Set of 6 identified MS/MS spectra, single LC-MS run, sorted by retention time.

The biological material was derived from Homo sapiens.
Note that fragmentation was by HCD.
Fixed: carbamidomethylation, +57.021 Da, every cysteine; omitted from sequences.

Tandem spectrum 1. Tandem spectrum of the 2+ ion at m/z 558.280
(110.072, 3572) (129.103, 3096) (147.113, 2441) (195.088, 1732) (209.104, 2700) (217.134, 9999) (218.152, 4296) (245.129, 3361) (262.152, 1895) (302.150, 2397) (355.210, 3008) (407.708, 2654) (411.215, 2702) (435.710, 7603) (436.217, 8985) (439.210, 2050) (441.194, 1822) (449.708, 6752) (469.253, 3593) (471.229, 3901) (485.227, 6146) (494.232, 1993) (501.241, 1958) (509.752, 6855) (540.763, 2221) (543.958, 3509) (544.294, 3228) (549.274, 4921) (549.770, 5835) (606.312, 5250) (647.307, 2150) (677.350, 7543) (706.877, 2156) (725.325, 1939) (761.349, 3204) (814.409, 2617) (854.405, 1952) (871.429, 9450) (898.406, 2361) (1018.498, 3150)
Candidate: PFGHAHNHAK, secure, 99%
Assignments:
110.072: H immonium
129.103: y1-H2O
147.113: y1
195.088: int GH
209.104: int HA
217.134: a2
218.152: y2
245.129: b2
302.150: b3
355.210: y3
407.708: y7++
411.215: a4
436.217: y8++
439.210: b4
441.194: b8-NH3++
449.708: b8++
469.253: y4
485.227: b9++
501.241: y9-NH3++
509.752: y9++
549.274: precursor-H2O++
549.770: precursor-NH3++
606.312: y5
647.307: b6
677.350: y6
761.349: b7
814.409: y7
854.405: y8-NH3
871.429: y8
898.406: b8
1018.498: y9

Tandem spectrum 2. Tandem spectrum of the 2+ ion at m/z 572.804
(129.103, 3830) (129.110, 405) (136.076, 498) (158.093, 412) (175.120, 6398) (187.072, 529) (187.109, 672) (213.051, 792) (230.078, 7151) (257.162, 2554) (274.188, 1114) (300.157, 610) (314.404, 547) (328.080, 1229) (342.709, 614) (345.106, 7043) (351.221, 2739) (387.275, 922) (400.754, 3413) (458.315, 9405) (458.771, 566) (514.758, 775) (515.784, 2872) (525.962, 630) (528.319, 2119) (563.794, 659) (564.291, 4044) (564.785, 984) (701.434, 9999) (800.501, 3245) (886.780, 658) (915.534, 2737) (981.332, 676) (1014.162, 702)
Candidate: NDDVKDAIVR, secure, 99%
Assignments:
158.093: y1-NH3
175.120: y1
187.072: int DA
213.051: b2-NH3
230.078: b2
257.162: y2-NH3
274.188: y2
300.157: int DAI
328.080: b3-NH3
342.709: y6-NH3++
345.106: b3
351.221: y6++
387.275: y3
400.754: y7++
458.315: y4
515.784: y9++
563.794: precursor-H2O++
564.291: precursor-NH3++
701.434: y6
800.501: y7
915.534: y8

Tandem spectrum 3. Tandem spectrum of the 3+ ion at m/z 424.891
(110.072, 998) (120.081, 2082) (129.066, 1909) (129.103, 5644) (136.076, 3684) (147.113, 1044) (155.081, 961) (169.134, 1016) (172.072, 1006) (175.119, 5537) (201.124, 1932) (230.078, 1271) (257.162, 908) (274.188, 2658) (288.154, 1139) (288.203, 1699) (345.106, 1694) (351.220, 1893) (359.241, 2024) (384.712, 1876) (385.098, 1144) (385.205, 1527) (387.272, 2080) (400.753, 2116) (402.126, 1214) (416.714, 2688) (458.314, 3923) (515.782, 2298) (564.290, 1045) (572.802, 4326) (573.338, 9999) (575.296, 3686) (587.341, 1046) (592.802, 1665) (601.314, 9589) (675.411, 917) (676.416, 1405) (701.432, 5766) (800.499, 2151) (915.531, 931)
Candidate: AGNDDVKDAIVR, secure, 99%
Assignments:
129.066: b2
172.072: int GN
175.119: y1
230.078: int ND
257.162: y2-NH3
274.188: y2
345.106: int NDD
351.220: y6++
387.272: y3
400.753: y7++
402.126: int GNDD
458.314: y4
515.782: y9++
564.290: y10-NH3++
572.802: y10++
573.338: y5
592.802: y11-NH3++
601.314: y11++
701.432: y6
800.499: y7
915.531: y8

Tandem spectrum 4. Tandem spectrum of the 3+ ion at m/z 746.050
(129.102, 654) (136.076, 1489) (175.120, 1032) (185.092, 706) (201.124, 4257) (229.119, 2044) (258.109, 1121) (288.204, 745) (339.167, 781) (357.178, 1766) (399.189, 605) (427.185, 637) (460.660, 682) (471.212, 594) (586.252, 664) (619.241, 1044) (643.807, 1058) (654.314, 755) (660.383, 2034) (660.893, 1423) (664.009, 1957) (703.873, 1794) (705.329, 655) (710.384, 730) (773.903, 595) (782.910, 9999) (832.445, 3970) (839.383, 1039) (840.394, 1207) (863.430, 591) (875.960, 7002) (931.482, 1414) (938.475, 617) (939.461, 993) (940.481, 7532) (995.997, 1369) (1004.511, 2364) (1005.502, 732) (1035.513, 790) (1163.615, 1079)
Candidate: DLQESVASSRPQEVSAYLTR, probable, 90%
Assignments:
136.076: Y immonium
175.120: y1
201.124: a2
229.119: b2
258.109: int QE
339.167: b3-H2O
357.178: b3
654.314: b6-H2O
703.873: y12++
710.384: y6
773.903: y14-H2O++
782.910: y14++
832.445: y15++
875.960: y16++
931.482: y17-H2O++
940.481: y17++
995.997: y18-NH3++
1004.511: y18++
1163.615: y10

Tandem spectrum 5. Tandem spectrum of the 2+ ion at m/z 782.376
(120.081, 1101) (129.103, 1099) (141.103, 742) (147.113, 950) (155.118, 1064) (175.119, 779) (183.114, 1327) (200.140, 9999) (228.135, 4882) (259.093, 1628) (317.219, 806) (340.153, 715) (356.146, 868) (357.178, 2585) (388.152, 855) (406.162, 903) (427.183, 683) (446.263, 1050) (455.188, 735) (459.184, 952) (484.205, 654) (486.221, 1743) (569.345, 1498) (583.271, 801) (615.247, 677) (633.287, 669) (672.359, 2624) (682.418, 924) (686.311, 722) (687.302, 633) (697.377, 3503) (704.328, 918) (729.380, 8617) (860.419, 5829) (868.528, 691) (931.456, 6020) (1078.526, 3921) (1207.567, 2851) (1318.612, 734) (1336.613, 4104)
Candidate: NIEEFAMGPEEAVK, secure, 99%
Assignments:
120.081: F immonium
129.103: y1-H2O
147.113: y1
200.140: a2
228.135: b2
259.093: int EE
317.219: y3
340.153: b3-NH3
356.146: int PEE
357.178: b3
388.152: int EEF-H2O
406.162: int EEF
427.183: int PEEA
446.263: y4
486.221: b4
633.287: b5
672.359: y6
686.311: b6-H2O
687.302: b6-NH3
704.328: b6
729.380: y7
860.419: y8
931.456: y9
1078.526: y10
1207.567: y11
1318.612: y12-H2O
1336.613: y12

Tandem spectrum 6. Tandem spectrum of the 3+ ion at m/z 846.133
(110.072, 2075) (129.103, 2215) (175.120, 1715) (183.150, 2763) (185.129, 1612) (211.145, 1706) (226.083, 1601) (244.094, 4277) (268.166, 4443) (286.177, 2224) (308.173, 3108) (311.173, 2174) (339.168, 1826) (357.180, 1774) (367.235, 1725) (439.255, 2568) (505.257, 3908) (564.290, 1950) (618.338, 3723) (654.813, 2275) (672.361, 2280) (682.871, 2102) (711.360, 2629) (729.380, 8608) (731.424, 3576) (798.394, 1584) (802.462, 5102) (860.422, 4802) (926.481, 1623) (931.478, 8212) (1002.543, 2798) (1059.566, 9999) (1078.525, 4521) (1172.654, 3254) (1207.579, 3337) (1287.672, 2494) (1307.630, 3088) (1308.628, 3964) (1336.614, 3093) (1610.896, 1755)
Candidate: VAHGQAFSKPILDLGAEALIMQAR, secure, 99%
Assignments:
110.072: H immonium
175.120: y1
183.150: int PI-CO
185.129: int AL
211.145: int PI
308.173: b3
357.180: int DLGA
439.255: int PILD
505.257: y4
564.290: b6
618.338: y5
682.871: b13++
711.360: b7
731.424: y6
798.394: b8
802.462: y7
926.481: b9
1002.543: y9
1059.566: y10
1172.654: y11
1287.672: y12
1610.896: y15